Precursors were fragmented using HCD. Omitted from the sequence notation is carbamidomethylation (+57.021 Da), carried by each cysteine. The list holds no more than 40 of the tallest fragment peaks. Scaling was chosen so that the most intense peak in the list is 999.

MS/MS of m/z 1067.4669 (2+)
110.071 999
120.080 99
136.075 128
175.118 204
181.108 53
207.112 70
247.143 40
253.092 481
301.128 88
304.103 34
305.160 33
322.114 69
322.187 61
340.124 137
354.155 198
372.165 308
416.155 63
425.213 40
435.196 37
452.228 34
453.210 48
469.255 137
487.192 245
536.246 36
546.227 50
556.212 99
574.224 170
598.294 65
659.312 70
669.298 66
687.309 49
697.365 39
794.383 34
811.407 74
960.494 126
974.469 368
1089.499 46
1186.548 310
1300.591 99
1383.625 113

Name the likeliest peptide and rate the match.
AYHDSIM(ox)NPDYNVEFFR [near certain]

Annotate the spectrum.
imm H	110.07
imm F	120.08
imm Y	136.08
y1	175.12
a2	207.11
internal HD	253.09
internal YH	301.13
y2-NH3	305.16
internal HDS-H2O	322.11
y2	322.19
internal HDS	340.12
b3-H2O	354.16
b3	372.17
internal YHD	416.16
y3-NH3	452.23
internal HDSI	453.21
y3	469.26
b4	487.19
y8-H2O++	536.25
a5	546.23
b5-H2O	556.21
b5	574.22
y4	598.29
a6	659.31
b6-H2O	669.30
b6	687.31
y5	697.37
y6-NH3	794.38
y6	811.41
y7	974.47
y8	1089.50
y9	1186.55
y10	1300.59
y11-CH4SO	1383.63

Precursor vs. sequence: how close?
A theoretical m/z of 1067.4704 puts the error at -3.3 ppm.

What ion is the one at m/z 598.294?
That's y4 at m/z 598.294, in other words the last 4 residues (EFFR), charge 1+.

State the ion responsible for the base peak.
The peak at m/z 110.071 comes from imm H, that is, the immonium ion of histidine.